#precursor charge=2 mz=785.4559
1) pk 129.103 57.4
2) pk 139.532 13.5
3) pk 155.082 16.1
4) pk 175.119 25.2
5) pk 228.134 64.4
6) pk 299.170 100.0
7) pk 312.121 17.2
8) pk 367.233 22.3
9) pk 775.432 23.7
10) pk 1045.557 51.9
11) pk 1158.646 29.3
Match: LNALLNGVTDIVTAR (prob. 90%)
PTMs: none
Bond coverage: 6 of 14
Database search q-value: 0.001
Order not fixed by the main ion series: L1-N2, N6-V8, T9-A14
Ions assigned: y1+ = 175.12 | b2+ = 228.13 | b3+ = 299.17 | y7+ = 775.43 | y10+ = 1045.56 | y11+ = 1158.65

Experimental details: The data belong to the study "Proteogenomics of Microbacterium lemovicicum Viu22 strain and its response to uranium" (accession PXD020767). The sample comes from Microbacterium sp. LEw-1055. Conditions of this sample: strain: Viu22. Proteins were proteolysed with trypsin. The experiment used Q Exactive HF as its mass spectrometer.